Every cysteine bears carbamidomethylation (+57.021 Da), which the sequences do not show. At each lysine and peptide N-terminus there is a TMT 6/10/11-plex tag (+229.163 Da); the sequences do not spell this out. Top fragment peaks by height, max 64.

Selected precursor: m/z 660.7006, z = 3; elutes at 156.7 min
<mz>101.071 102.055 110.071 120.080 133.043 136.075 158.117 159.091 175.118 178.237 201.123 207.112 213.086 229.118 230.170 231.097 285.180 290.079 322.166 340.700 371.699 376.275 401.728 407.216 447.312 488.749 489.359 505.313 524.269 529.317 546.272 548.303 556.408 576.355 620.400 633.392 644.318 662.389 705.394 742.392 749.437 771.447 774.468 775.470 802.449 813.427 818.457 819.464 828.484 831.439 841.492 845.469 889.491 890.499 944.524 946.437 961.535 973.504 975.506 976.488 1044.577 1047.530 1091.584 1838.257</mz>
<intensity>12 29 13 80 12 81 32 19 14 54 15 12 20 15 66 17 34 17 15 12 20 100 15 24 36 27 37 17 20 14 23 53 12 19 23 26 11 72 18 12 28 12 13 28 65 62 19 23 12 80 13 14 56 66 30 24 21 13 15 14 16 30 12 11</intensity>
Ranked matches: {"SNDPVAYALAEMLK": "very strong, 99%"}
Molecular formula: C83[13C]8H148N18[15N]2O26S
Monoisotopic mass: 1979.0803 Da
Precursor mass error: -0.2 ppm
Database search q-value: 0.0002
Neutral mass: 1979.080 Da
Residues whose order the peaks leave open: S1-D3, P4-V5, L9-A10
Peak labels: 376.28 [y1]; 136.08 [Imm-Y]; 230.17 [whole tag]; 813.43 [b6]; 489.36 [y2]; 1047.53 [b8]; 102.06 [Imm-E]; 749.44 [y4]; 620.40 [y3]; 546.27 [b3]; 976.49 [b7]; 742.39 [b5]

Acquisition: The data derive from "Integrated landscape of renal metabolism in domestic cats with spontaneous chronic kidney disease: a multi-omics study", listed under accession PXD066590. Source organism: Felis catus. Digestion protease: trypsin. The measurements were made on Orbitrap Fusion Lumos.